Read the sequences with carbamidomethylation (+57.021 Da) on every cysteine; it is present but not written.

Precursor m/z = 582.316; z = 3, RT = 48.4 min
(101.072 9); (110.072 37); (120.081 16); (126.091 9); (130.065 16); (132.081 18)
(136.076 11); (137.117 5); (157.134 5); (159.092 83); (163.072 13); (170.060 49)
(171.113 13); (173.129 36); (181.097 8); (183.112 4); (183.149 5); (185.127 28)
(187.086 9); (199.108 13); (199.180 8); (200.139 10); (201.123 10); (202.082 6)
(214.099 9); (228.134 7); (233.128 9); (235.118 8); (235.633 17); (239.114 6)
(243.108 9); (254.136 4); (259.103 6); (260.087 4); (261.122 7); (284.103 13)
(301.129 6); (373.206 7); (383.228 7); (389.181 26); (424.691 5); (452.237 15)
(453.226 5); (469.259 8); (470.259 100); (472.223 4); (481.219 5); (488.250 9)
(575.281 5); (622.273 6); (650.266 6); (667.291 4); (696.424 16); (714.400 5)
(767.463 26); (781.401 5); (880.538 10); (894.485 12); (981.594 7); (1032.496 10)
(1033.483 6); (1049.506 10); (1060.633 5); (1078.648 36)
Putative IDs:
* WNQTHPTIAILPTSR[Label:13C(6)15N(4)] (confidence 0.99)
Mods: a heavy SILAC label on R15
Molecular formula: C72[13C]6H123N19[15N]4O22
Theoretical neutral mass: 1743.9296 Da
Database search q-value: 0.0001
Source protein: 5' exonuclease Apollo (DCLRE1B, Q9H816)
Residues: 245-259
Taxon: Homo sapiens
Marked peaks:
immonium Q 101.072
immonium H 110.072
immonium W 159.092
PT-28 internal 171.113
PT-18 internal 181.097
y1 185.127
PT internal 199.108
HP internal 235.118
y4^2 235.633
TH internal 239.114
NQ internal 243.108
b2-17 284.103
b2 301.129
y3 373.206
PTIA internal 383.228
b7-17^2 424.691
y4-17 453.226
y4 470.259
b5-17 650.266
b5 667.291
y6 696.424
y13-17^2 714.400
y7 767.463
y8 880.538
y9 981.594
b9-17 1032.496
b9 1049.506
y10-18 1060.633
y10 1078.648

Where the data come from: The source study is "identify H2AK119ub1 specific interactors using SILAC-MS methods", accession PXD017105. This one is from Homo sapiens. Recorded for this sample: strain: HEK293T; material: nuclear extract pull-down; extract: mononucleosome pull-down, in-gel digest; bait: H2AK119ub1 mononucleosome and unmodified H2A mononucleosome mixed. The digesting enzyme was trypsin. The spectra come from Q Exactive, and fragmentation was by HCD.